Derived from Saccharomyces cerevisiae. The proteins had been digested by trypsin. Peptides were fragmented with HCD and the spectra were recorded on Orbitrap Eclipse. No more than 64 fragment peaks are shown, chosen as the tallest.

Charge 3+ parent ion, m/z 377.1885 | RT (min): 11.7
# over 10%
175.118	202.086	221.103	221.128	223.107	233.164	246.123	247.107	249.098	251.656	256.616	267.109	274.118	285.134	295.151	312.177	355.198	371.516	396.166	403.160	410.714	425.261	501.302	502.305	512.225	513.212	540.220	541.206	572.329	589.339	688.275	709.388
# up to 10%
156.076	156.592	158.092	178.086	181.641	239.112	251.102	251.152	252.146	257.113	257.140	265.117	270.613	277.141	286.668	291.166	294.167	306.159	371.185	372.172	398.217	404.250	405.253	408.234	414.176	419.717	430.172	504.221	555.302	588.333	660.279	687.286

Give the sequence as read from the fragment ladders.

Precursor: m/z 377.1885; charge: 3+; neutral mass: 1128.544 Da.

From a start of water plus a proton (19.018), the y ions read from the C-terminal end:
y1 175.118: +156.100 = R
y2 312.177: +137.059 = H
y3 425.261: +113.084 = L/I
y4 572.329: +147.068 = F
y5 709.388: +137.059 = H
The gap from the last y ion to the whole peptide (MH+) is 420.16, which corresponds to an unassigned stretch

So far the sequence reads [420.16]HFLHR, with masses in place of the unread parts. L stands for leucine or isoleucine, which have the same mass.

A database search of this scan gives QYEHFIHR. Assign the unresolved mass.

420.16: QYE, 420.164 by calculation
Total: 1128.546 Da calculated, 1128.544 Da from the precursor.

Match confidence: 99%
Identified fragments:
  175.118 y1 +R
  312.177 y2 +H
  156.592 y2^2
  425.261 y3 +I
  572.329 y4 +F
  286.668 y4^2
  709.388 y5 +H
  355.198 y5^2
  419.717 y6^2 +E
  158.092 y1-NH3
  294.167 y2-H2O
  295.151 y2-NH3
  408.234 y3-NH3
  555.302 y4-NH3
  410.714 y6-H2O^2
  274.118 b2-H2O
  403.160 b3-H2O
  540.220 b4-H2O
  541.206 b4-NH3
  270.613 b4-H2O^2
  687.286 b5-H2O
  688.275 b5-NH3
  371.185 precursor-H2O^3
  371.516 precursor-NH3^3
  239.112 internal EH-CO
  249.098 internal EH-H2O
  257.140 internal HF-CO
  267.109 internal EH
  285.134 internal HF
  396.166 internal EHF-H2O
  398.217 internal HFI
  414.176 internal EHF
  430.172 internal YEH